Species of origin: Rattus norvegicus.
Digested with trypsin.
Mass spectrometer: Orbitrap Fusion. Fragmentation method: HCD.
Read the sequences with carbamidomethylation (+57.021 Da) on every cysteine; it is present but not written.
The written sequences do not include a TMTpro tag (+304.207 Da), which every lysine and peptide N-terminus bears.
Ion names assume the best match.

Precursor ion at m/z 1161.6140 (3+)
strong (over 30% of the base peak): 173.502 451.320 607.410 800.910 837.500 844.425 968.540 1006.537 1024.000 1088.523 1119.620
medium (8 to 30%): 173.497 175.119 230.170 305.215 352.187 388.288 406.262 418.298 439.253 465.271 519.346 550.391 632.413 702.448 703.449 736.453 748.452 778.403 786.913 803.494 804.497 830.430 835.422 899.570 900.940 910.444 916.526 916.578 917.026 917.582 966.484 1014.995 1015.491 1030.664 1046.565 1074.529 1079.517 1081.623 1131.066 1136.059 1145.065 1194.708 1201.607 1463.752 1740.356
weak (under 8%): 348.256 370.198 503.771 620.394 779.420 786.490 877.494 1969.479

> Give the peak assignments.
451.320	y1
550.391	y2
607.410	y3
736.453	y4
837.500	y5
968.540	y6
1081.623	y7
1194.708	y8
406.262	b1
519.346	b2
620.394	b3
748.452	b4
877.494	b5
1006.537	b6
1119.620	b7
1463.752	b10
800.910	b11++
844.425	b12++
966.484	b14++
1024.000	b15++
1088.523	b16++
1145.065	b17++
1201.607	b18++
835.422	b12-H2O++
900.940	b13-H2O++
1014.995	b15-H2O++
1015.491	b15-NH3++
1079.517	b16-H2O++
1136.059	b17-H2O++
305.215	tag ion

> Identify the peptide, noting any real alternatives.
TLTQEEITENHSMLDELLLMTEGVK (confident, 99%)

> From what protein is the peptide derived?
Ras-specific guanine nucleotide-releasing factor 1 (Rasgrf1, P28818), residues 977 to 1001.

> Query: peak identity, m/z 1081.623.
mz=1081.623; ion=y7; description=the last 7 residues (LMTEGVK), charge 1+